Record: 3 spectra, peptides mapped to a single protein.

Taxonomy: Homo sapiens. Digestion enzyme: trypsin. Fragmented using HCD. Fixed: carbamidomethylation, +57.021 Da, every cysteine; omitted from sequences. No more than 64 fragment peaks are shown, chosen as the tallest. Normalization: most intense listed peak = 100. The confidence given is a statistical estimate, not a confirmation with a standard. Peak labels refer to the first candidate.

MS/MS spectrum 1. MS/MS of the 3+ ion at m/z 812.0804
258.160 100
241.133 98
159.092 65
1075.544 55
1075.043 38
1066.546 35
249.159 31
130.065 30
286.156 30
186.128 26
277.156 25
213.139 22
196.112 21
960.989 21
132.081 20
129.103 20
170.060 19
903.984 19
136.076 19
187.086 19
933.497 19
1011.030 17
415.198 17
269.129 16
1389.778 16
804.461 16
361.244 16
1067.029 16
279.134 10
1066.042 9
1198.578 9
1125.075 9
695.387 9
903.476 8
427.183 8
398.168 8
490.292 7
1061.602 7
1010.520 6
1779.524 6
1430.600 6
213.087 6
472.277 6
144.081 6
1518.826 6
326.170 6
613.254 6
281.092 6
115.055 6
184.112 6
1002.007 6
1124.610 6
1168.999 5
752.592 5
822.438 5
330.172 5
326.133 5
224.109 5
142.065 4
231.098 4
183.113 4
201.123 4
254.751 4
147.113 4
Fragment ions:
- 147.113: y1
- 361.244: y3
- 490.292: y4
- 804.461: y6
- 933.497: y7
- 1061.602: y8
- 1389.778: y11
- 695.387: y11++
- 1518.826: y12
- 903.476: y14++
- 960.989: y15++
- 1010.520: y16++
- 1075.043: y17++
- 286.156: b2
- 415.198: b3
- 129.103: y1-H2O
- 472.277: y4-H2O
- 1002.007: y16-NH3++
- 1066.042: y17-H2O++
- 1066.546: y17-NH3++
- 258.160: a2
- 183.113: int SL-H2O
- 201.123: int SL
- 213.087: int ET-H2O
- 231.098: int ET
- 159.092: immonium W
- 1075.544: y17++ M+1
Assignment: WVEVDTWESLQKEWKETLK
Estimated probability: 99%
Other possibilities: n/a

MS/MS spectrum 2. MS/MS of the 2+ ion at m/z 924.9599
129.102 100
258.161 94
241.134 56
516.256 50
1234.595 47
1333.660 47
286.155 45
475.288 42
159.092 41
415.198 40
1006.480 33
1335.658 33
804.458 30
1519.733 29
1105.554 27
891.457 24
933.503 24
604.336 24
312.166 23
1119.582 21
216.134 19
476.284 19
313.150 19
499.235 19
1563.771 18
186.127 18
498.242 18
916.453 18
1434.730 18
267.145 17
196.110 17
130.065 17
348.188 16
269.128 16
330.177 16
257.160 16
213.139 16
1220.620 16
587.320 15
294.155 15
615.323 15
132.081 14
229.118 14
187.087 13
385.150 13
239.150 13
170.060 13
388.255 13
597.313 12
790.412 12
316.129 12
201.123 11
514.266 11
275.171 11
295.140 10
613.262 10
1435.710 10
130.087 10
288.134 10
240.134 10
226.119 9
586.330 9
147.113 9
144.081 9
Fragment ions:
- 147.113: y1
- 275.171: y2
- 388.255: y3
- 475.288: y4
- 790.412: y6
- 891.457: y7
- 1006.480: y8
- 1105.554: y9
- 1234.595: y10
- 1333.660: y11
- 1519.733: y12
- 330.177: b3
- 516.256: b4
- 615.323: b5
- 129.102: y1-H2O
- 130.087: y1-NH3
- 257.160: y2-H2O
- 312.166: b3-H2O
- 313.150: b3-NH3
- 498.242: b4-H2O
- 499.235: b4-NH3
- 597.313: b5-H2O
- 916.453: precursor-NH3++
- 415.198: int WVE
- 514.266: int WVEV
- 159.092: immonium W
Assignment: NSKWVEVDTWESLQK
Estimated probability: 99%
Other possibilities: n/a

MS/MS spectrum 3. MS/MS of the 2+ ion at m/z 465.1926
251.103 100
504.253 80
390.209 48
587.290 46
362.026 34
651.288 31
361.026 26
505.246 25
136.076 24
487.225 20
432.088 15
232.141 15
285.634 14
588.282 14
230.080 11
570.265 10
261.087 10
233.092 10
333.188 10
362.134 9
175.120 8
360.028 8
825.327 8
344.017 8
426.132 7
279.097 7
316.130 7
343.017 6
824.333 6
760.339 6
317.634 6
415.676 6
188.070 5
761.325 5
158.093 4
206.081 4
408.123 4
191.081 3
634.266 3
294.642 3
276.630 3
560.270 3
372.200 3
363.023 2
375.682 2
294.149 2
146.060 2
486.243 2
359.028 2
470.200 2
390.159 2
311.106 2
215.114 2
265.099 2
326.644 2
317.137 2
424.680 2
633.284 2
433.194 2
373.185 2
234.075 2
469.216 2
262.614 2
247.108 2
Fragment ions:
- 175.120: y1
- 232.141: y2
- 333.188: y3
- 390.209: y4
- 504.253: y5
- 651.288: y6
- 279.097: b2
- 426.132: b3
- 158.093: y1-NH3
- 215.114: y2-NH3
- 372.200: y4-H2O
- 373.185: y4-NH3
- 486.243: y5-H2O
- 487.225: y5-NH3
- 587.290: y6-CH4SO
- 633.284: y6-H2O
- 634.266: y6-NH3
- 317.634: y6-NH3++
- 261.087: b2-H2O
- 362.134: b3-CH4SO
- 408.123: b3-H2O
- 251.103: a2
- 433.194: precursor-CH4SO++
- 311.106: int YM[Oxidation]
- 136.076: immonium Y
Assignment: DYM[Oxidation]NGTGR
Estimated probability: 99%
Other possibilities: n/a

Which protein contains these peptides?
Nicotinamide/nicotinic acid mononucleotide adenylyltransferase 1 (NMNAT1, Q9HAN9).

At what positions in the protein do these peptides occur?
DYMNGTGR (33-40), NSKWVEVDTWESLQK (76-90), WVEVDTWESLQKEWKETLK (79-97).

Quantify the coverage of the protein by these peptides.
covered=30; length=279 residues; coverage=11%